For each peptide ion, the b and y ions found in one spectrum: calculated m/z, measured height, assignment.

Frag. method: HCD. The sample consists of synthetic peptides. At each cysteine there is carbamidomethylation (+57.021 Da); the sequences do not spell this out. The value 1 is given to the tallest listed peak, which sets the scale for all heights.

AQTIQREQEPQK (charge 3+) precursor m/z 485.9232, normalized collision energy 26
628.83 (1.00) [y(10)^2]
629.33 (0.65) [y(5)]
200.10 (0.14) [b(2)]
578.31 (0.14) [y(9)^2]
521.77 (0.08) [y(8)^2]
372.22 (0.06) [y(3)]
457.74 (0.03) [y(7)^2]
692.86 (0.03) [y(11)^2]
147.11 (0.02) [y(1)]
301.15 (0.02) [b(3)]

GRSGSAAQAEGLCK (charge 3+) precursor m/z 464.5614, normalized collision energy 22
677.33 (1.00) [y(6)]
587.29 (0.63) [b(7)]
606.29 (0.60) [y(5)]
516.25 (0.59) [b(6)]
477.25 (0.56) [y(4)]
358.18 (0.47) [b(4)]
294.15 (0.46) [b(7)^2]
393.70 (0.28) [b(9)^2]
715.35 (0.27) [b(8)]
805.39 (0.20) [y(7)]
403.20 (0.14) [y(7)^2]
339.17 (0.13) [y(6)^2]
307.14 (0.12) [y(2)]
458.22 (0.08) [b(10)^2]
786.39 (0.07) [b(9)]
147.11 (0.06) [y(1)]
445.22 (0.06) [b(5)]
258.63 (0.05) [b(6)^2]
420.23 (0.05) [y(3)]
438.72 (0.05) [y(8)^2]
303.65 (0.03) [y(5)^2]
486.73 (0.03) [b(11)^2]
543.27 (0.02) [b(12)^2]
623.29 (0.02) [b(13)^2]
876.42 (0.01) [y(8)]
972.45 (0.01) [b(11)]

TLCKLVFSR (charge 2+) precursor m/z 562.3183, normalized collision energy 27
455.25 (1.00) [y(7)^2]
909.50 (0.49) [y(7)]
621.37 (0.43) [y(5)]
508.29 (0.29) [y(4)]
749.47 (0.29) [y(6)]
215.14 (0.17) [b(2)]
409.22 (0.16) [y(3)]
511.79 (0.16) [y(8)^2]
375.17 (0.12) [b(3)]
616.35 (0.12) [b(5)]
715.42 (0.06) [b(6)]
503.26 (0.05) [b(4)]
175.12 (0.04) [y(1)]
262.15 (0.04) [y(2)]
375.24 (0.01) [y(6)^2]
862.49 (0.01) [b(7)]

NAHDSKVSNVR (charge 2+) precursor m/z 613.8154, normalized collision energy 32
521.28 (1.00) [y(9)^2]
904.48 (0.51) [y(8)]
789.46 (0.39) [y(7)]
574.33 (0.18) [y(5)]
323.15 (0.15) [b(3)]
556.79 (0.15) [y(10)^2]
475.26 (0.14) [y(4)]
438.17 (0.12) [b(4)]
175.12 (0.11) [y(1)]
702.43 (0.11) [y(6)]
1041.54 (0.08) [y(9)]
452.75 (0.04) [y(8)^2]
186.09 (0.02) [b(2)]
274.19 (0.02) [y(2)]
525.21 (0.02) [b(5)]
653.30 (0.02) [b(6)]
752.37 (0.02) [b(7)]
388.23 (0.01) [y(3)]

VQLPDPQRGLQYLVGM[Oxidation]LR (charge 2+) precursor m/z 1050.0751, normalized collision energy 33
773.93 (1.00) [y(13)^2]
228.13 (0.22) [b(2)]
175.12 (0.13) [y(1)]
341.22 (0.04) [b(3)]

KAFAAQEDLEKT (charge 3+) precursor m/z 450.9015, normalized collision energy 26
489.28 (1.00) [b(5)]
418.24 (0.93) [b(4)]
490.29 (0.53) [y(4)]
605.31 (0.52) [y(5)]
248.16 (0.43) [y(2)]
734.36 (0.42) [y(6)]
377.20 (0.33) [y(3)]
617.34 (0.30) [b(6)]
347.21 (0.17) [b(3)]
120.07 (0.15) [y(1)]
861.41 (0.11) [b(8)]
309.17 (0.10) [b(6)^2]
245.65 (0.09) [y(4)^2]
245.14 (0.08) [b(5)^2]
862.42 (0.07) [y(7)]
431.71 (0.06) [y(7)^2]
200.14 (0.05) [b(2)]
746.38 (0.05) [b(7)]
303.16 (0.04) [y(5)^2]
373.70 (0.04) [b(7)^2]
1103.54 (0.04) [b(10)]
431.21 (0.03) [b(8)^2]
367.68 (0.02) [y(6)^2]
974.49 (0.02) [b(9)]
467.23 (0.01) [y(8)^2]